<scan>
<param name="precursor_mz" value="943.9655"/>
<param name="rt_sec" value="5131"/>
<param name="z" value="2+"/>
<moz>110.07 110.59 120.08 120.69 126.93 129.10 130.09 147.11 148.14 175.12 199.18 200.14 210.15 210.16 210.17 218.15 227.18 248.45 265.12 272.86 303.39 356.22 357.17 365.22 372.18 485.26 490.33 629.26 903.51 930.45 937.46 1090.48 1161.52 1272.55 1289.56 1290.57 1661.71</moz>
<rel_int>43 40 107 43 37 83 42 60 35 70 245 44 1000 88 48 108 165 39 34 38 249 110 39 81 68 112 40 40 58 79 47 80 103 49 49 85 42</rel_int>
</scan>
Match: LIEELQAC[+57.0215]HENNAFAK
Confidence: secure
Lower-ranked matches: none
Elemental formula: C81H127N23O27S; Calculated monoisotopic mass: 1885.8992 Da; Bonds covered: 9 of 15; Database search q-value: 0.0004; Protein's organism: Drosophila melanogaster
Labelled peaks: immonium H (110.07) | immonium F (120.08) | y1-H2O (129.10) | y1-NH3 (130.09) | y1 (147.11) | a2 (199.18) | y2-H2O (200.14) | y2 (218.15) | b2 (227.18) | b3 (356.22) | y3 (365.22) | IEE internal (372.18) | b4 (485.26) | y8 (930.45) | y9 (1090.48) | y10 (1161.52) | y11-NH3 (1272.55)

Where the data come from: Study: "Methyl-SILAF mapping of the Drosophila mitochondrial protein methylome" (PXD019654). Sample origin: Drosophila melanogaster. Protease used: trypsin. Frag. method: HCD.